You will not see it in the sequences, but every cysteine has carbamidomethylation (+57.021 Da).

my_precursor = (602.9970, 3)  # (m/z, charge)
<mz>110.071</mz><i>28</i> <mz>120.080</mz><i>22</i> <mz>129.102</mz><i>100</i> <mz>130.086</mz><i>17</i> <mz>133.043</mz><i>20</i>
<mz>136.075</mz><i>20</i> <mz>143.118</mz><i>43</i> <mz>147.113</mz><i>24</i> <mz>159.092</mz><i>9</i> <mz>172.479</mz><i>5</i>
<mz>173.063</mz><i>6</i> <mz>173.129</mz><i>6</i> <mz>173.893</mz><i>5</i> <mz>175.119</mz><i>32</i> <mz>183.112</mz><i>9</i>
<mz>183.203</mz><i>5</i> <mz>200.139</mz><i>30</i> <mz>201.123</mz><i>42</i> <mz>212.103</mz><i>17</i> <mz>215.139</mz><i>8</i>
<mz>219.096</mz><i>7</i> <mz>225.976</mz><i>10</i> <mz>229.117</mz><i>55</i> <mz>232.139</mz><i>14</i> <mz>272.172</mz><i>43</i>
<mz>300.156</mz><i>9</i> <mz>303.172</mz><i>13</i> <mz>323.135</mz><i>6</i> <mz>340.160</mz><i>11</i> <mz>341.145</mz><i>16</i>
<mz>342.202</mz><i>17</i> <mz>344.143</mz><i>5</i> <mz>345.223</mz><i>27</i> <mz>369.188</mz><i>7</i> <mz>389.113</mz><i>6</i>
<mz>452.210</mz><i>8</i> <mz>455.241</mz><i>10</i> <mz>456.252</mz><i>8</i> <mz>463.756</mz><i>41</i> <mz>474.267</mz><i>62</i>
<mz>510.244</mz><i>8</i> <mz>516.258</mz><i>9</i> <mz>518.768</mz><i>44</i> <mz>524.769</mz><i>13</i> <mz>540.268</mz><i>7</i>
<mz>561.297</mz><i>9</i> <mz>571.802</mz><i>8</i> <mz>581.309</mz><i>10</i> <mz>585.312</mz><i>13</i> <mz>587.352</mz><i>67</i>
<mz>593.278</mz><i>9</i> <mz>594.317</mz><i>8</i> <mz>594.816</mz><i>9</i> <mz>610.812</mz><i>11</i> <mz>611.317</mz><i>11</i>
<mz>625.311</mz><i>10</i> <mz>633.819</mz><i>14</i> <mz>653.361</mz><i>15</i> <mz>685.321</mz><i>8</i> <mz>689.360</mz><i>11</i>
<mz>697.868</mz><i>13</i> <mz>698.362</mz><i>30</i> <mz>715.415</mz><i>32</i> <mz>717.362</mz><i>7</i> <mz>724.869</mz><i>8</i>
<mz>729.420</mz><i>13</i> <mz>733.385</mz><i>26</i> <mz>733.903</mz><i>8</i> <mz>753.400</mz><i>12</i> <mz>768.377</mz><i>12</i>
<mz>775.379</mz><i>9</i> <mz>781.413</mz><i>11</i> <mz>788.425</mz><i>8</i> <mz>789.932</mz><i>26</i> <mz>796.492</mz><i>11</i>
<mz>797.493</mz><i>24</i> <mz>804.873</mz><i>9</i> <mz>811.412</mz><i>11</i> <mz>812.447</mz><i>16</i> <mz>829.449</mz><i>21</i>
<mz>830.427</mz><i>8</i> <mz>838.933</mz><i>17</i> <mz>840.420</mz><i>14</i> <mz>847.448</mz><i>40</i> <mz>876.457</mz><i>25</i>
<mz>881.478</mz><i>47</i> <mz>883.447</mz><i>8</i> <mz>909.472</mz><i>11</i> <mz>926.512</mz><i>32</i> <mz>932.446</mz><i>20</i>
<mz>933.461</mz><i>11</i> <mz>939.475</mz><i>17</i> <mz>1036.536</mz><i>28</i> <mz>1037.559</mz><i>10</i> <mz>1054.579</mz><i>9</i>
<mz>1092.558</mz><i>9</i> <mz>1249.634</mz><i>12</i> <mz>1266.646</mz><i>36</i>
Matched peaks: 175.119: y1 | 200.139: internal AK | 201.123: a2 | 212.103: internal PN | 229.117: b2 | 232.139: y2 | 300.156: internal DLA | 340.160: internal QPN | 341.145: internal PDQ | 342.202: b3 | 345.223: y3 | 455.241: y8-NH3^2+ | 456.252: y4-H2O | 463.756: y8^2+ | 474.267: y4 | 587.352: y5 | 610.812: b11^2+ | 611.317: b11^2+ isotope | 625.311: y11-NH3^2+ | 633.819: y11^2+ | 689.360: y12-NH3^2+ | 697.868: y12^2+ | 715.415: y6 | 724.869: y13-NH3^2+ | 733.385: y13^2+ | 753.400: b7 | 781.413: y14-NH3^2+ | 788.425: b14^2+ | 789.932: y14^2+ | 829.449: y7 | 838.933: y15-NH3^2+ | 847.448: y15^2+ | 881.478: b8 | 909.472: y8-NH3 | 926.512: y8 | 1036.536: y9-H2O | 1054.579: y9 | 1092.558: b10 | 1249.634: y11-NH3 | 1266.646: y11
Sequence: IDLAKPDQPNQIELGR
Confidence in the match: 99%
Modifications: none
Elemental formula: C78H131N23O26
Theoretical neutral mass: 1805.9636 Da
Mass error: +3.1 ppm
Backbone bonds with an ion: 14 of 15
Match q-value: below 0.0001

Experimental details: Species: Scophthalmus maximus. Experimental condition: material: liver lipid droplets; time: 48 hours post-injection; treatment: PBS injection (control). Protease: trypsin. Which instrument and fragmentation? Q Exactive HF and HCD.